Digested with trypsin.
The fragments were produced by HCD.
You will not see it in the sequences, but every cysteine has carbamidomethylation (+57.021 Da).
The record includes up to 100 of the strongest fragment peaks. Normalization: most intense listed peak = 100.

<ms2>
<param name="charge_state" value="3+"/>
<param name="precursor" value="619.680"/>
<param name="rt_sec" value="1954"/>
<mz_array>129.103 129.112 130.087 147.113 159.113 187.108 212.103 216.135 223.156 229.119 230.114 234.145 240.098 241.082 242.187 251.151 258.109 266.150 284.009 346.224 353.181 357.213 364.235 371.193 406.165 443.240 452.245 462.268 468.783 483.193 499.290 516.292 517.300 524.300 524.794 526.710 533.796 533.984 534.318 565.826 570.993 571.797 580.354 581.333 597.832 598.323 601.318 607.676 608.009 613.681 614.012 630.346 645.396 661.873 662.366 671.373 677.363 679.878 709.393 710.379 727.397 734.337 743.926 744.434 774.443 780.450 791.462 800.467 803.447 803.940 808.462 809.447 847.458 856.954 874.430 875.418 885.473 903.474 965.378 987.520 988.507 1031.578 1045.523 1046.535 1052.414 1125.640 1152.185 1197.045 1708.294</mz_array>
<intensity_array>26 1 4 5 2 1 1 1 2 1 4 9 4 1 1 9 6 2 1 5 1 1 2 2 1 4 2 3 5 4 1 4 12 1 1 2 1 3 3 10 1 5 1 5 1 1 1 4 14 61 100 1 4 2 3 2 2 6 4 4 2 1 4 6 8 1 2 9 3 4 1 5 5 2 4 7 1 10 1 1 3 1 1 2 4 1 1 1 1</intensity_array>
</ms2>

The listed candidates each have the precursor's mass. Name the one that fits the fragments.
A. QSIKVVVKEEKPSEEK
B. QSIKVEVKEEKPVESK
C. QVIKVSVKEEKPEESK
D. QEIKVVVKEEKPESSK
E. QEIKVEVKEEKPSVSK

QEIKVEVKEEKPSVSK, labeled E. Matched b and y ions stand at 1 for A, 2 for B, 2 for C, 9 for D and 18 for E.

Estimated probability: 90%
Identified fragments:
129.103: y1-H2O
130.087: y1-NH3
147.113: y1
159.113: int SV-CO
187.108: int SV
216.135: y2-H2O
229.119: int VE
230.114: a2
234.145: y2
240.098: b2-H2O
241.082: b2-NH3
242.187: int IK
258.109: b2
353.181: b3-H2O
357.213: int KVE
371.193: b3
443.240: y8-H2O(2+)
452.245: y8(2+)
468.783: b8-H2O(2+)
499.290: b4
516.292: y9(2+)
517.300: y5
533.796: b9-NH3(2+)
533.984: y14(3+)
534.318: y14(3+) iso1
565.826: y10(2+)
580.354: b5-H2O
581.333: b5-NH3
597.832: b10-H2O(2+)
598.323: b10-NH3(2+)
613.681: precursor-H2O(3+)
614.012: precursor-NH3(3+)
630.346: y11(2+)
645.396: y6
661.873: b11-H2O(2+)
662.366: b11-NH3(2+)
671.373: y12-NH3(2+)
679.878: y12(2+)
709.393: b6-H2O
710.379: b6-NH3
727.397: b6
743.926: y13(2+)
744.434: y13(2+) iso1
774.443: y7
791.462: y14-H2O(2+)
800.467: y14(2+)
803.447: b14-H2O(2+)
803.940: b14-NH3(2+)
808.462: b7-H2O
809.447: b7-NH3
847.458: b15-NH3(2+)
885.473: y8-H2O
903.474: y8
1031.578: y9